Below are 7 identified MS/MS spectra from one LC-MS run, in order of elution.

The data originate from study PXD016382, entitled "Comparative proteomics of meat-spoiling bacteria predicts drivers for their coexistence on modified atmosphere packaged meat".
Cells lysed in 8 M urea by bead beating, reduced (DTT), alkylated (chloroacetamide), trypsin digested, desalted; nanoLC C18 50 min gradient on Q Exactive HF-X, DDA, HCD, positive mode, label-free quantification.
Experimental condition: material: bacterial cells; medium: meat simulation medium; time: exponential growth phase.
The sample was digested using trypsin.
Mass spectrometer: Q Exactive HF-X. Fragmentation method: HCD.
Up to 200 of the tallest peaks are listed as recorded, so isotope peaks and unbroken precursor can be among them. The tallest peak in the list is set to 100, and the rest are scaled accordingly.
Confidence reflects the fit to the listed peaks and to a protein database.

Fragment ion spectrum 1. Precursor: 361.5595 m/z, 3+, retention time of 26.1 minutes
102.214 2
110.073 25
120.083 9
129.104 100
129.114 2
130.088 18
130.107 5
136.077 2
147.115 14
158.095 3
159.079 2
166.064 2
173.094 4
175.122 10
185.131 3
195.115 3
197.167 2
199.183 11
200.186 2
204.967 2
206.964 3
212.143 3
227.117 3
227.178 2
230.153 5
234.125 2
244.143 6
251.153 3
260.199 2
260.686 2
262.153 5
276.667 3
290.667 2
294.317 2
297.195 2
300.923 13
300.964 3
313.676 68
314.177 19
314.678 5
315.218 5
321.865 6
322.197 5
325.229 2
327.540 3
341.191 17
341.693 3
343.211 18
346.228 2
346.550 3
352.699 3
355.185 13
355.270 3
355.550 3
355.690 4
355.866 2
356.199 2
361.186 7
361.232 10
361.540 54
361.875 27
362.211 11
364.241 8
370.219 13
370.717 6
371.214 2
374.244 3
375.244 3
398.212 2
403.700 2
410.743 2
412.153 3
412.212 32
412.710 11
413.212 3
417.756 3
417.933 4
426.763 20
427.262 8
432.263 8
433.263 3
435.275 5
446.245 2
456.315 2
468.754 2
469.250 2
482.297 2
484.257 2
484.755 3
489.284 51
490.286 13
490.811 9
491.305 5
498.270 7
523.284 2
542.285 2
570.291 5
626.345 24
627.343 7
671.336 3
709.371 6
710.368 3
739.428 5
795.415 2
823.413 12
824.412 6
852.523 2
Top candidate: TKLIHGGISR via the M+1 peak
Confidence: 0.99
Matched peaks: y1 = 175.12, y2 = 262.15, y4 = 432.26, y5 = 489.28, y6 = 626.35, y6++ = 313.68, y7 = 739.43, y7++ = 370.22, y8 = 852.52, y8++ = 426.76, y9++ = 490.81, y9+++ = 327.54, b2 = 230.15, b5++ = 297.20, y1-NH3 = 158.10, y2-H2O = 244.14, y8-H2O++ = 417.76, y9-NH3++ = 482.30, b2-H2O = 212.14, b3-H2O = 325.23, parent-NH3+++ = 355.55, int LIH = 364.24, imm. H = 110.07, imm. R = 129.11, y6++ isotope = 314.18, y6++ 2nd isotope = 314.68, y8++ isotope = 427.26, y4 isotope = 433.26, y5 isotope = 490.29, y6 isotope = 627.34

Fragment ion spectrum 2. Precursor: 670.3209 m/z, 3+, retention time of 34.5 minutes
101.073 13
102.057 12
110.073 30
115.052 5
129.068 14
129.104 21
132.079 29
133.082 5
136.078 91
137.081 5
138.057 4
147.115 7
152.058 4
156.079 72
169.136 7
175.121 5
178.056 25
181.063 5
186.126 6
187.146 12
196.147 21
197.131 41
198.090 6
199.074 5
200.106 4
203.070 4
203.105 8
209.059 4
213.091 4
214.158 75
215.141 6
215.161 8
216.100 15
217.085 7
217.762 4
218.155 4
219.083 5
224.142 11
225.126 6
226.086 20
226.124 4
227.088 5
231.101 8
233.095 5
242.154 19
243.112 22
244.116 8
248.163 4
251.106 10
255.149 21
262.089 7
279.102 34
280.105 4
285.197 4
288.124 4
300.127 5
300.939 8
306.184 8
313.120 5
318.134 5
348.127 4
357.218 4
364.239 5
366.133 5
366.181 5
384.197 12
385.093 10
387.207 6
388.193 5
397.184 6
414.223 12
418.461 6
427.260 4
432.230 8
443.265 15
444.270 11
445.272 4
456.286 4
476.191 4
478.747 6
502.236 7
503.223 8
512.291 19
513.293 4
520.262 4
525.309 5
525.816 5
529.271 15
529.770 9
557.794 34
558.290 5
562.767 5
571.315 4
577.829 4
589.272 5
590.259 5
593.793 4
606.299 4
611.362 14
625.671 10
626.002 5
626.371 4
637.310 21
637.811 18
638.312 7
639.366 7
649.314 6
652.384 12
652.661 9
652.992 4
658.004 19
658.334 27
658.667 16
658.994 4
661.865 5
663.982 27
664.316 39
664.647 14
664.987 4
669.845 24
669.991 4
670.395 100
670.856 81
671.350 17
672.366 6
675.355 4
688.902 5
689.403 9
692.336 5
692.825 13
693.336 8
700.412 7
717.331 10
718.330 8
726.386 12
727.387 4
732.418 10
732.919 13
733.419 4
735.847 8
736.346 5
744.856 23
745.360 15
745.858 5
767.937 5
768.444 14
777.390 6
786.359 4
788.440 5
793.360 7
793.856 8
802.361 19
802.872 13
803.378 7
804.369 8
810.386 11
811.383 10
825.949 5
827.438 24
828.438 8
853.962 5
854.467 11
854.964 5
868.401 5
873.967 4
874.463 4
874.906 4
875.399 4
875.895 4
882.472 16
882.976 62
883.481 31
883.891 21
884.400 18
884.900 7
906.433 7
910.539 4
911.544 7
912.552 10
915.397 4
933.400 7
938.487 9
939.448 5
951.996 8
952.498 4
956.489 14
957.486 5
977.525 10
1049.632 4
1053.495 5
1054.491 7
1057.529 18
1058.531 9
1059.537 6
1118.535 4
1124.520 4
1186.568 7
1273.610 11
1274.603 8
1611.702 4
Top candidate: QIYDSQSETETDVKEVH via the M+1 peak
Confidence: 0.99
Matched peaks: y1 = 156.08, y2 = 255.15, y3 = 384.20, y4 = 512.29, y5 = 611.36, y5++ = 306.18, y6 = 726.39, y7 = 827.44, y7++ = 414.22, y8 = 956.49, y8++ = 478.75, y9 = 1057.53, y9++ = 529.27, y10 = 1186.57, y10++ = 593.79, y11 = 1273.61, y11++ = 637.31, y13++ = 744.86, y14++ = 802.36, b2 = 242.15, y3-H2O = 366.18, y8-NH3 = 939.45, y9-H2O++ = 520.26, y12-H2O++ = 692.34, y12-NH3++ = 692.83, y13-H2O++ = 735.85, y14-H2O++ = 793.36, y14-NH3++ = 793.86, y15-H2O++ = 874.91, b2-H2O = 224.14, b2-NH3 = 225.13, b3-H2O = 387.21, b3-NH3 = 388.19, b4-H2O = 502.24, b4-NH3 = 503.22, b5-H2O = 589.27, b5-NH3 = 590.26, b6-H2O = 717.33, b8-H2O = 933.40, b14-NH3++ = 804.37, b15-H2O++ = 868.40, a1 = 101.07, a2 = 214.16, parent-H2O+++ = 663.98, parent-NH3+++ = 664.32, int SQ-H2O = 198.09, int SE-H2O = 199.07, int DS = 203.07, int ET-CO = 203.11, int ET-H2O = 213.09, int SQ = 216.10, int SE = 217.09, int ET = 231.10, int YD-CO = 251.11, int YD = 279.10, int SET = 318.13, int YDS-H2O = 348.13, int VKE = 357.22, int YDS = 366.13, int VKEV = 456.29, imm. E = 102.06, imm. H = 110.07, imm. Y = 136.08, imm. Y isotope = 137.08, a2 isotope = 215.16, int YD isotope = 280.11, y4 isotope = 513.29, y9++ isotope = 529.77, y11++ isotope = 637.81, y11++ 2nd isotope = 638.31, parent-NH3+++ isotope = 664.65, parent-NH3+++ 2nd isotope = 664.99, b6-H2O isotope = 718.33, y6 isotope = 727.39, y13-H2O++ isotope = 736.35, y13++ isotope = 745.36, y13++ 2nd isotope = 745.86, y7 isotope = 828.44, y8 isotope = 957.49, y9 isotope = 1058.53, y9 2nd isotope = 1059.54, y11 isotope = 1274.60

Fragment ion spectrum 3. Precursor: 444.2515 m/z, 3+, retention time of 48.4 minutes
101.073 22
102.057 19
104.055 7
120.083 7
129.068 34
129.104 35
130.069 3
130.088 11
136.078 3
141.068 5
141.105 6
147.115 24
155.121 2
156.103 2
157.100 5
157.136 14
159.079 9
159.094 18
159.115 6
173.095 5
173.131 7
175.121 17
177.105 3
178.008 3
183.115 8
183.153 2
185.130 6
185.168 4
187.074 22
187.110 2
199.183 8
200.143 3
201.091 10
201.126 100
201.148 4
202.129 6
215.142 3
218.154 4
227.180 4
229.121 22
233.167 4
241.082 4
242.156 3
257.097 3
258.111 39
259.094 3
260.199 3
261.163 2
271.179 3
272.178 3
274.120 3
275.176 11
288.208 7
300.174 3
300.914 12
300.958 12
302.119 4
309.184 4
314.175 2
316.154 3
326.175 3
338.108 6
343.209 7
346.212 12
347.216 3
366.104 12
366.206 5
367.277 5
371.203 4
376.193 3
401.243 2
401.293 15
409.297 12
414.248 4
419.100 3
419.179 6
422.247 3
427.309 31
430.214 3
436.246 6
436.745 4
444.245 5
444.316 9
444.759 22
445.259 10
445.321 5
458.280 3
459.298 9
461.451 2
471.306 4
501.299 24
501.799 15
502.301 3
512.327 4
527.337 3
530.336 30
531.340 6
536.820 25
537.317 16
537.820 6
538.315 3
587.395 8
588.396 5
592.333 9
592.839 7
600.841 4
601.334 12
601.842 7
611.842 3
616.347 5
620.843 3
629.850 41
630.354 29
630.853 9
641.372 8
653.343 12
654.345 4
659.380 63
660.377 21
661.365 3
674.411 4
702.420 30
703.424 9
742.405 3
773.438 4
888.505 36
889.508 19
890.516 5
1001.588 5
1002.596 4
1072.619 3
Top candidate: AGEALWDKLAGAK via the M+1 peak
Confidence: 0.99
Matched peaks: y1 = 147.12, y2 = 218.15, y3 = 275.18, y4 = 346.21, y5 = 459.30, y6 = 587.40, y7 = 702.42, y8 = 888.51, y9 = 1001.59, y9++ = 501.30, y10 = 1072.62, y10++ = 536.82, y11++ = 601.33, y12++ = 629.85, b2 = 129.07, b3 = 258.11, y1-H2O = 129.10, y1-NH3 = 130.09, y2-H2O = 200.14, y2-NH3 = 201.13, y8-NH3++ = 436.25, y11-H2O++ = 592.33, y12-H2O++ = 620.84, a2 = 101.07, int AL-CO = 157.14, int GE-CO = 159.08, int EA-CO = 173.10, int AL = 185.13, int GE = 187.07, int EA = 201.09, int LW-CO = 272.18, int WD-CO = 274.12, int LW = 300.17, int WD = 302.12, int EAL = 314.18, int WDK = 430.21, imm. E = 102.06, imm. W = 159.09, b2 isotope = 130.07, y2-NH3 isotope = 202.13, y4 isotope = 347.22, y8-NH3++ isotope = 436.75, y9++ isotope = 501.80, y9++ 2nd isotope = 502.30, y10++ isotope = 537.32, y10++ 2nd isotope = 537.82, y6 isotope = 588.40, y11-H2O++ isotope = 592.84, y12++ isotope = 630.35, y12++ 2nd isotope = 630.85, y7 isotope = 703.42, y8 isotope = 889.51, y8 2nd isotope = 890.52, y9 isotope = 1002.60

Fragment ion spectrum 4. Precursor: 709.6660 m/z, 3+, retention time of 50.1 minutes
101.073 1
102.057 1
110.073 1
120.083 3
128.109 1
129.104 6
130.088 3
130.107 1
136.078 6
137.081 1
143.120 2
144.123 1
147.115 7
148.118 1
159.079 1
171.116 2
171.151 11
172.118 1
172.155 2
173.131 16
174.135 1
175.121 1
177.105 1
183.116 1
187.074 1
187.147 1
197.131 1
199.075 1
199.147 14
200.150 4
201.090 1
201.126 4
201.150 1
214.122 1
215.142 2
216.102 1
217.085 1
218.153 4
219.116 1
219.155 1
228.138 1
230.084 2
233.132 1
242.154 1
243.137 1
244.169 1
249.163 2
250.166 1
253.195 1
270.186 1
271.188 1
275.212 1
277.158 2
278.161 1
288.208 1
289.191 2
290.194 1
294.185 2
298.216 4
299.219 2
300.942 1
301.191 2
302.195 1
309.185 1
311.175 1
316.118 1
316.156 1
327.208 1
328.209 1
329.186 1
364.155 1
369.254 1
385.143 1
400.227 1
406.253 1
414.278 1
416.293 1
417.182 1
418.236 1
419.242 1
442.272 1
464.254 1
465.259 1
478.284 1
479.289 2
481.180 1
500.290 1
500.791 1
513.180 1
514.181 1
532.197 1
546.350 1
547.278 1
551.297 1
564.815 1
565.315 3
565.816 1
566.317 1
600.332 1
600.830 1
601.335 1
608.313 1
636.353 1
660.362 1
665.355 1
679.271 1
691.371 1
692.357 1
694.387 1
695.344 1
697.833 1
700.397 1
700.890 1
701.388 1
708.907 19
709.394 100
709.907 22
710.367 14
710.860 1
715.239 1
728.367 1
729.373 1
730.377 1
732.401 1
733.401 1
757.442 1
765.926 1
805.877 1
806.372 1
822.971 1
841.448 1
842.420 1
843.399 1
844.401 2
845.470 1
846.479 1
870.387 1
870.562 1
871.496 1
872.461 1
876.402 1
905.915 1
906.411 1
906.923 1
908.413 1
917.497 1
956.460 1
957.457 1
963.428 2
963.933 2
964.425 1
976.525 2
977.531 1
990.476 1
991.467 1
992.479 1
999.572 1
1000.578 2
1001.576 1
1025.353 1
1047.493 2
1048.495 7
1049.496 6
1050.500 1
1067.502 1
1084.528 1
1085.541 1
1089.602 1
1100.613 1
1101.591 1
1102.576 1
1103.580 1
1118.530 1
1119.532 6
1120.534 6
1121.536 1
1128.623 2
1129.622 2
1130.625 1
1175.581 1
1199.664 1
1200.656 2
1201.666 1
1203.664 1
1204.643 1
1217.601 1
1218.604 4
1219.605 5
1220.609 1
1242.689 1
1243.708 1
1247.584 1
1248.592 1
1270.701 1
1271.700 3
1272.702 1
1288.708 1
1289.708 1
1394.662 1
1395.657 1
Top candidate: TVDAESEFYQNFSSDMKK via the M+1 peak
Confidence: 0.98
Matched peaks: y1 = 147.12, y2 = 275.21, y3 = 406.25, y5 = 608.31, y6 = 695.34, y7 = 842.42, y8 = 956.46, y9 = 1084.53, y10 = 1247.58, y11 = 1394.66, y11++ = 697.83, y13++ = 805.88, y14++ = 870.39, y15++ = 905.92, y16++ = 963.43, b2 = 201.13, b3 = 316.16, y1-H2O = 129.10, y1-NH3 = 130.09, y9-NH3 = 1067.50, b2-H2O = 183.12, a2 = 173.13, int DAE = 316.12, int SEF = 364.16, imm. Q = 101.07, imm. E = 102.06, imm. F = 120.08, imm. Y = 136.08, y1-H2O isotope = 130.11, imm. Y isotope = 137.08, y1 isotope = 148.12, a2 isotope = 174.14, y13++ isotope = 806.37, y15++ isotope = 906.41, y8 isotope = 957.46, y16++ isotope = 963.93, y9 isotope = 1085.54, y10 isotope = 1248.59, y11 isotope = 1395.66

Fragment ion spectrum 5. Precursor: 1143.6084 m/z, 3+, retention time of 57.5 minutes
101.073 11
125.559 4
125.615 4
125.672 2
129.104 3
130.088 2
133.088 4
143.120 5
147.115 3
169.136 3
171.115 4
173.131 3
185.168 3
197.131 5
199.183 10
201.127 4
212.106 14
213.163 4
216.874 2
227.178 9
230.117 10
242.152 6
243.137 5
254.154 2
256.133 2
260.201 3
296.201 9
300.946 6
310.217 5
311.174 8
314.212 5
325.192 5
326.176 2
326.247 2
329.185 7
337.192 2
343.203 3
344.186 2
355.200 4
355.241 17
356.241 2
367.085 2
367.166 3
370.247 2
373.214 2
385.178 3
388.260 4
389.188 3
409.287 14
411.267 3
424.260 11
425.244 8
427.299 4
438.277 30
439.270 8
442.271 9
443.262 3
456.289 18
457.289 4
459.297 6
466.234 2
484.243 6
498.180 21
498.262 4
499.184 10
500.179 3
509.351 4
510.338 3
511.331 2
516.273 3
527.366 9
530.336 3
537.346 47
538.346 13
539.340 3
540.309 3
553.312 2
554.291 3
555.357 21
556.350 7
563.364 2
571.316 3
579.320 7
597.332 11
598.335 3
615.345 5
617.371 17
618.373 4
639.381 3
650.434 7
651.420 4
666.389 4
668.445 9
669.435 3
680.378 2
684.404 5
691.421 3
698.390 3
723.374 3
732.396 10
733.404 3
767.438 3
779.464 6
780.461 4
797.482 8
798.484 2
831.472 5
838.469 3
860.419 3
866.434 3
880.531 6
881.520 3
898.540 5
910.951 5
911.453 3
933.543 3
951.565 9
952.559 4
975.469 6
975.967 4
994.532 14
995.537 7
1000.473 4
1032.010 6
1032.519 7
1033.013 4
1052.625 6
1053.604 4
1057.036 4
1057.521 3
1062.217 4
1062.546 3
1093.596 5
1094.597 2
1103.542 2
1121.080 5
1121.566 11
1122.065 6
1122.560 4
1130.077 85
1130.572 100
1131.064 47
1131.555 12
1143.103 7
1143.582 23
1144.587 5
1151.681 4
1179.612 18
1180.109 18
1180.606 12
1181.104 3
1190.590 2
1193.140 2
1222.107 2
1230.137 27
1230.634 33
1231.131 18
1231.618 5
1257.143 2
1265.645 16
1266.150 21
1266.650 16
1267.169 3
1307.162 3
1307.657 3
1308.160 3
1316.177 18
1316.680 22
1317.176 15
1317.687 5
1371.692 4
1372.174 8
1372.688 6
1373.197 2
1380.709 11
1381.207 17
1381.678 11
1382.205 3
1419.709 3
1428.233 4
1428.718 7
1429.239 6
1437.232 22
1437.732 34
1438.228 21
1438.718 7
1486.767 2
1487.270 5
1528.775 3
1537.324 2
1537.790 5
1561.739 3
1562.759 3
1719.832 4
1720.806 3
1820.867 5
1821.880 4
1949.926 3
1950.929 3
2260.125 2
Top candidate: LIQTVLETATVPVIETGTGNC[+57.0215]HVYVDSAAQLK via the M+1 peak
Confidence: 0.99
Matched peaks: y1 = 147.12, y2 = 260.20, y3 = 388.26, y4 = 459.30, y5 = 530.34, y6 = 617.37, y7 = 732.40, y8 = 831.47, y9 = 994.53, y10 = 1093.60, y14 = 1561.74, y16 = 1719.83, y16++ = 860.42, y17 = 1820.87, y17++ = 910.95, y18 = 1949.93, y18++ = 975.47, y19++ = 1032.01, y21++ = 1130.08, y22++ = 1179.61, y23++ = 1230.14, y24++ = 1265.65, y25++ = 1316.18, y26++ = 1380.71, y27++ = 1437.23, y28++ = 1486.77, y29++ = 1537.32, b2 = 227.18, b3 = 355.24, b4 = 456.29, b5 = 555.36, b6 = 668.45, b7 = 797.48, b8 = 898.54, y1-H2O = 129.10, y1-NH3 = 130.09, y3-H2O = 370.25, y4-NH3 = 442.27, y21-H2O++ = 1121.08, y21-NH3++ = 1121.57, y24-NH3++ = 1257.14, y25-H2O++ = 1307.16, y26-H2O++ = 1371.69, y26-NH3++ = 1372.17, y27-H2O++ = 1428.23, y29-NH3++ = 1528.78, b4-H2O = 438.28, b5-H2O = 537.35, b6-H2O = 650.43, b6-NH3 = 651.42, b7-H2O = 779.46, b8-H2O = 880.53, b8-NH3 = 881.52, b9-H2O = 951.57, b10-H2O = 1052.63, b10-NH3 = 1053.60, b11-H2O = 1151.68, a2 = 199.18, a5 = 527.37, int VP-CO = 169.14, int TV-CO = 173.13, int VL-CO = 185.17, int VP = 197.13, int TV = 201.13, int QT-H2O = 212.11, int VL = 213.16, int QT = 230.12, int IQ = 242.15, int LE = 243.14, int VPV = 296.20, int PVI = 310.22, int QTV-H2O = 311.17, int TVL = 314.21, int IQT-H2O = 325.19, int LET-H2O = 326.18, int QTV = 329.19, int IQT = 343.20, int LET = 344.19, int TATV = 373.21, int VPVI = 409.29, int PVIET = 540.31, int PVIETG = 597.33, imm. Q = 101.07, b4 isotope = 457.29, b5-H2O isotope = 538.35, int PVIETG isotope = 598.34, y6 isotope = 618.37, y7 isotope = 733.40, b7-H2O isotope = 780.46, b7 isotope = 798.48, y17++ isotope = 911.45, y18++ isotope = 975.97, y9 isotope = 995.54, y19++ isotope = 1032.52, y19++ 2nd isotope = 1033.01, y10 isotope = 1094.60, y21-NH3++ isotope = 1122.07, y21-NH3++ 2nd isotope = 1122.56, y21++ isotope = 1130.57, y21++ 2nd isotope = 1131.06, y22++ isotope = 1180.11, y22++ 2nd isotope = 1180.61, y22++ 3rd isotope = 1181.10, y23++ isotope = 1230.63, y23++ 2nd isotope = 1231.13, y24++ isotope = 1266.15, y24++ 2nd isotope = 1266.65, y25-H2O++ isotope = 1307.66, y25-H2O++ 2nd isotope = 1308.16, y25++ isotope = 1316.68, y25++ 2nd isotope = 1317.18, y25++ 3rd isotope = 1317.69, y26++ isotope = 1381.21, y27++ isotope = 1437.73, y27++ 2nd isotope = 1438.23, y27++ 3rd isotope = 1438.72, y28++ isotope = 1487.27, y17 isotope = 1821.88, y18 isotope = 1950.93

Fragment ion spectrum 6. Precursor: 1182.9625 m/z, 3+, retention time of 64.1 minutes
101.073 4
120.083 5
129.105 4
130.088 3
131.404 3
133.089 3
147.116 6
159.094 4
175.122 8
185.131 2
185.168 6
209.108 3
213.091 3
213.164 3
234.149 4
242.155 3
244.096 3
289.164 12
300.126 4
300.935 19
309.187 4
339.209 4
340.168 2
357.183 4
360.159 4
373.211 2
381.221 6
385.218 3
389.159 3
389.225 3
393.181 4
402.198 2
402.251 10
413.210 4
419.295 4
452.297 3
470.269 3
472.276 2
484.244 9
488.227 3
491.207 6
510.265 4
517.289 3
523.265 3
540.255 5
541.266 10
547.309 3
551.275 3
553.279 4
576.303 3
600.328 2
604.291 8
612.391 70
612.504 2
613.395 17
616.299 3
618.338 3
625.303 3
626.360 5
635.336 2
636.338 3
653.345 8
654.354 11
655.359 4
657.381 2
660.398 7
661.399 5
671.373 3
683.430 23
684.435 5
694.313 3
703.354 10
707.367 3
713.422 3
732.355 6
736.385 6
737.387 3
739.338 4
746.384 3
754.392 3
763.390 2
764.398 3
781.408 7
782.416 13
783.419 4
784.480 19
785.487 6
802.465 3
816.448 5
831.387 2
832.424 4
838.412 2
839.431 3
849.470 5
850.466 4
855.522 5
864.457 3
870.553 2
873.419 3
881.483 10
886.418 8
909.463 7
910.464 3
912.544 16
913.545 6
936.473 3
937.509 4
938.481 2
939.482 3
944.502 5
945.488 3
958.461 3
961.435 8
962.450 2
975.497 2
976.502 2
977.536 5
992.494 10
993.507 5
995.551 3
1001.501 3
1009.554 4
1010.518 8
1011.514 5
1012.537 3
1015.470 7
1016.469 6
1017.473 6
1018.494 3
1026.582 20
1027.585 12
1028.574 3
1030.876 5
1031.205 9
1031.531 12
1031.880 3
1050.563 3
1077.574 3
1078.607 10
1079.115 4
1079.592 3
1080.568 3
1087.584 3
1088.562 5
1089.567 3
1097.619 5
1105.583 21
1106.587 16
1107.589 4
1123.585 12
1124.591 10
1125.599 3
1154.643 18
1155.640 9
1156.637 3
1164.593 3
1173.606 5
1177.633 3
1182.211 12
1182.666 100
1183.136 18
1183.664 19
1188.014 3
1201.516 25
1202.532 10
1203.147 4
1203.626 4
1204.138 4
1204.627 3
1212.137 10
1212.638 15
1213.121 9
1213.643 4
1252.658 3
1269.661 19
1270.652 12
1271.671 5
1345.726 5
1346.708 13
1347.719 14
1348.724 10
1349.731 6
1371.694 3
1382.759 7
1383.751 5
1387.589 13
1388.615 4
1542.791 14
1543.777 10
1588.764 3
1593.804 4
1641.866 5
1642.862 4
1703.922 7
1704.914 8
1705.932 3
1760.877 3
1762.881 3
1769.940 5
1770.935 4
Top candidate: YTQFLQQTIPSDLAGIQVC[+57.0215]LDGANGATAPLLNR via the M+1 peak
Confidence: 0.99
Matched peaks: y1 = 175.12, y2 = 289.16, y3 = 402.25, y5 = 612.39, y6 = 683.43, y7 = 784.48, y8 = 855.52, y9 = 912.54, y10 = 1026.58, y11 = 1097.62, y12 = 1154.64, y13 = 1269.66, y13++ = 635.34, y14 = 1382.76, y15 = 1542.79, y16 = 1641.87, y17 = 1769.94, y24++ = 1212.14, b3 = 393.18, b4 = 540.26, b5 = 653.35, b6 = 781.41, b7 = 909.46, b8 = 1010.52, b9 = 1123.59, y3-NH3 = 385.22, y10-NH3 = 1009.55, y13-NH3 = 1252.66, y24-H2O++ = 1203.15, b6-H2O = 763.39, b8-H2O = 992.49, b9-H2O = 1105.58, b10-NH3 = 1203.63, int LA = 185.13, int LQ = 242.16, int DGA = 244.10, int DLAG = 357.18, int QFL = 389.23, int IPSD = 413.21, int PSDLA = 484.24, int VC[+57.0215]LD = 488.23, int PSDLAG = 541.27, imm. Q = 101.07, imm. F = 120.08, y5 isotope = 613.40, b5 isotope = 654.35, b5 2nd isotope = 655.36, y6 isotope = 684.44, b6-H2O isotope = 764.40, b6 isotope = 782.42, b6 2nd isotope = 783.42, y7 isotope = 785.49, b7 isotope = 910.46, y9 isotope = 913.55, b8-H2O isotope = 993.51, b8 isotope = 1011.51, y10 isotope = 1027.59, b9-H2O isotope = 1106.59, b9-H2O 2nd isotope = 1107.59, b9 isotope = 1124.59, b9 2nd isotope = 1125.60, y12 isotope = 1155.64, y12 2nd isotope = 1156.64, b10-NH3 isotope = 1204.63, y24++ isotope = 1212.64, y14 isotope = 1383.75, y16 isotope = 1642.86, y17 isotope = 1770.94

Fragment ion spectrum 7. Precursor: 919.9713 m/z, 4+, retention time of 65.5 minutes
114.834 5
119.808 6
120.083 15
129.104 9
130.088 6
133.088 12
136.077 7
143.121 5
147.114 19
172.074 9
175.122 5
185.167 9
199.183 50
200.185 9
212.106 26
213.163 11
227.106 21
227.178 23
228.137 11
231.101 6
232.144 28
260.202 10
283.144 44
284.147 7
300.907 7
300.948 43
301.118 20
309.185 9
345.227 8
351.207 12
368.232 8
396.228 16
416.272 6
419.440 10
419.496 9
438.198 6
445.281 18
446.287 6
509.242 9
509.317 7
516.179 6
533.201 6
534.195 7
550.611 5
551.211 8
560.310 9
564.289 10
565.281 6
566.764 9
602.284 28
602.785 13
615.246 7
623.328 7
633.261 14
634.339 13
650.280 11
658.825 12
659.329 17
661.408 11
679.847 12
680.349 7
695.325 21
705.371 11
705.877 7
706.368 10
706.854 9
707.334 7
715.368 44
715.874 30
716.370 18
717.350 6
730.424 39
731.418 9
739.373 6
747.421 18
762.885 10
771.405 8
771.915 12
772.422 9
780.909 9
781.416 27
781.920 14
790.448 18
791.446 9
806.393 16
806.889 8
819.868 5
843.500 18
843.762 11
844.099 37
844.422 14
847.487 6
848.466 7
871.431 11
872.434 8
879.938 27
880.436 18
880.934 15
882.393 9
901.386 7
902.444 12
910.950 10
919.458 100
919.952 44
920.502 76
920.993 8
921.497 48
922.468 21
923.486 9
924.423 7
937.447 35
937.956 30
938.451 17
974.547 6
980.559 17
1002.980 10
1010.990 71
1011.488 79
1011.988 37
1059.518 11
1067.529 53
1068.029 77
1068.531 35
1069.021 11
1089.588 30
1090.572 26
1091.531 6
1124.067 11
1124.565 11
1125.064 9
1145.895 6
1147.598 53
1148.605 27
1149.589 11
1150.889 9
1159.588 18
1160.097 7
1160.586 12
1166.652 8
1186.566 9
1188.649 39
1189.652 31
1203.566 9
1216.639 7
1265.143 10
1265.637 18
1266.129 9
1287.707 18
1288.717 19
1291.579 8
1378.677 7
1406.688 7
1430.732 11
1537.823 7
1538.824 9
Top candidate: LLPSHLEMPEPNAILFDFSDNEWHIGLDNAIK via the M+1 peak
Confidence: 0.99
Matched peaks: y1 = 147.11, y2 = 260.20, y4 = 445.28, y5 = 560.31, y7 = 730.42, y8 = 843.50, y9 = 980.56, y10 = 1166.65, y12++ = 705.37, y13++ = 762.89, y14++ = 806.39, y15++ = 879.94, y16++ = 937.45, y17++ = 1010.99, y18++ = 1067.53, y19++ = 1124.07, y20++ = 1159.59, y22++ = 1265.14, y22+++ = 843.76, b2 = 227.18, b6 = 661.41, b7 = 790.45, b10 = 1147.60, b12++ = 679.85, b13++ = 715.37, b14++ = 771.92, y1-H2O = 129.10, y1-NH3 = 130.09, y15-NH3++ = 871.43, b13-NH3++ = 706.85, b19-NH3++ = 1068.03, a2 = 199.18, int PN = 212.11, int PE = 227.11, int PNA = 283.14, int DNA = 301.12, int PNAI = 396.23, int PEPNA = 509.24, int PNAIL = 509.32, int PSHLEM = 695.33, imm. F = 120.08, a2 isotope = 200.19, int PNA isotope = 284.15, y4 isotope = 446.29, b12++ isotope = 680.35, y12++ isotope = 705.88, b13++ isotope = 715.87, b13++ 2nd isotope = 716.37, b14++ isotope = 772.42, b7 isotope = 791.45, y14++ isotope = 806.89, y22+++ isotope = 844.10, y15++ isotope = 880.44, y15++ 2nd isotope = 880.93, y16++ isotope = 937.96, y16++ 2nd isotope = 938.45, y17++ isotope = 1011.49, y17++ 2nd isotope = 1011.99, b19-NH3++ isotope = 1068.53, y19++ isotope = 1124.57, y19++ 2nd isotope = 1125.06, b10 isotope = 1148.61, y20++ isotope = 1160.10, y22++ isotope = 1265.64, y22++ 2nd isotope = 1266.13